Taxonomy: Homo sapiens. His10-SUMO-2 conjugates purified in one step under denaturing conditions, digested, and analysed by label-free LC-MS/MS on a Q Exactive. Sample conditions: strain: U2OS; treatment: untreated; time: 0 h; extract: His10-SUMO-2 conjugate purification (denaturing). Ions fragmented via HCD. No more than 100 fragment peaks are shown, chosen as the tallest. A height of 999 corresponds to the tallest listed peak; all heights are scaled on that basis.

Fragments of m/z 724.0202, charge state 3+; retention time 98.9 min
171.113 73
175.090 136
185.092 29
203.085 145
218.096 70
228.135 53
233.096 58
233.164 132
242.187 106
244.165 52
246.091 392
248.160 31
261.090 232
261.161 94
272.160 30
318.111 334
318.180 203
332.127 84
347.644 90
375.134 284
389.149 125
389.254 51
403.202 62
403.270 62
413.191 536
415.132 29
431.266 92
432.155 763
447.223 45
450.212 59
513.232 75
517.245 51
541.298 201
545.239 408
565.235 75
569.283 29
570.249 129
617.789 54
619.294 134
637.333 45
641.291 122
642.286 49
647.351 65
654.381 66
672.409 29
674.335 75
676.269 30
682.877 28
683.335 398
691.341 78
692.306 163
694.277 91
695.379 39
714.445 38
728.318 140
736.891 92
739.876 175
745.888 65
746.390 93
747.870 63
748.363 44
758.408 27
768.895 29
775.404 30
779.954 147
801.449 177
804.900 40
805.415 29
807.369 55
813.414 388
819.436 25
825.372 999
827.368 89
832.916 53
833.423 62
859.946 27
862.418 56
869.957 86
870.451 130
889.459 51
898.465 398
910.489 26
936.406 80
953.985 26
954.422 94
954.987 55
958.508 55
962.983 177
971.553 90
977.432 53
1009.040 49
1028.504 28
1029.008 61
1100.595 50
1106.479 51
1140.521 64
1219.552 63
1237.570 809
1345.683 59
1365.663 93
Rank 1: [+43.0058]-AMEGIFIKPSVEPSAGHDEL
Estimated confidence: 99%
Chemical formula: C95H148N24O32S; Mass error: -1.1 ppm; Bonds covered: 15 of 19; Protein: Stromal cell-derived factor 2-like protein 1 (SDF2L1, Q9HCN8); Protein's organism: Homo sapiens; Order taken from the database: S10-V11, H17-L20
Ion assignments: 171.113 is internal GI, 185.092 is internal PS, 218.096 is a2, 233.096 is internal ME-CO, 233.164 is internal IF-CO, 242.187 is internal IK, 246.091 is b2, 261.090 is internal ME, 261.161 is internal IF, 318.111 is internal MEG, 318.180 is internal GIF, 375.134 is b3, 389.254 is internal FIK, 413.191 is y8++, 431.266 is internal GIFI, 432.155 is b4, 447.223 is internal EGIF, 450.212 is internal PSAGH, 513.232 is y4, 517.245 is a5, 545.239 is b5, 565.235 is internal PSAGHD, 570.249 is y5, 619.294 is y12++, 641.291 is y6, 674.335 is y13-H2O++, 683.335 is y13++, 692.306 is b6, 728.318 is y7, 739.876 is y14++, 804.900 is y15-NH3++, 807.369 is y8-H2O, 813.414 is y15++, 825.372 is y8, 869.957 is y16++, 889.459 is y17-H2O++, 898.465 is y17++, 936.406 is y9-H2O, 953.985 is y18-H2O++, 954.422 is y9, 962.983 is y18++, 1028.504 is y19++, 1029.008 is y19++ M+1, 1140.521 is y11, 1219.552 is y12-H2O, 1237.570 is y12, 1345.683 is b12, 1365.663 is y13